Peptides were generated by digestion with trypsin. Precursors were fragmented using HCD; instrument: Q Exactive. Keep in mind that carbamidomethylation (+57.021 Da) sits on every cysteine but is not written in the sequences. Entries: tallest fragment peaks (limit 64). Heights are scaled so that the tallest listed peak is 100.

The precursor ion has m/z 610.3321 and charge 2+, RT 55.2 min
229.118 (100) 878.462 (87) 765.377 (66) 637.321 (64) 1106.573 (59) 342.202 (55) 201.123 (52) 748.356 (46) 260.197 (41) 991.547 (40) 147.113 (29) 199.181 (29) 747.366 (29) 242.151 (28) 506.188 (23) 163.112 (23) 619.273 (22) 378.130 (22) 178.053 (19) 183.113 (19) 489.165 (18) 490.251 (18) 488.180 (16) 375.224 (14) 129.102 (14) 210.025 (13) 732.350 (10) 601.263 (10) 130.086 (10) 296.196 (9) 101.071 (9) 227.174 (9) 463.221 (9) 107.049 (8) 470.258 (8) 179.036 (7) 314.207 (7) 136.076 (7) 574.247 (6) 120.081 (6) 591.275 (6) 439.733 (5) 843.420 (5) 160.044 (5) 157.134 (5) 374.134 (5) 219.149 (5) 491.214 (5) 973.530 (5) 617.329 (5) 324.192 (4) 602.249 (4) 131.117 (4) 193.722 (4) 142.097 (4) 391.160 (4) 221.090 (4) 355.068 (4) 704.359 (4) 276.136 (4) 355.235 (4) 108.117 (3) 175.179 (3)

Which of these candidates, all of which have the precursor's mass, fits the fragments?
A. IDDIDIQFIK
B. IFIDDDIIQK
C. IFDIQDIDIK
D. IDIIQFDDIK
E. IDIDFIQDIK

D, namely IDIIQFDDIK. Matched ions (b and y): 5 for A, 2 for B, 6 for C, 12 for D and 9 for E.

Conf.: near certain, 99%
Peak identities: 147.113: y1, 260.197: y2, 375.224: y3, 490.251: y4, 637.321: y5, 765.377: y6, 878.462: y7, 439.733: y7²⁺, 991.547: y8, 1106.573: y9, 229.118: b2, 342.202: b3, 129.102: y1-H2O, 130.086: y1-NH3, 747.366: y6-H2O, 748.356: y6-NH3, 973.530: y8-H2O, 324.192: b3-H2O, 201.123: a2, 314.207: a3, 199.181: int II-CO, 227.174: int II, 242.151: int IQ, 276.136: int QF, 355.235: int IIQ, 378.130: int FDD, 391.160: int QFD, 470.258: int DIIQ, 491.214: int FDDI, 506.188: int QFDD, 101.071: Imm-Q, 120.081: Imm-F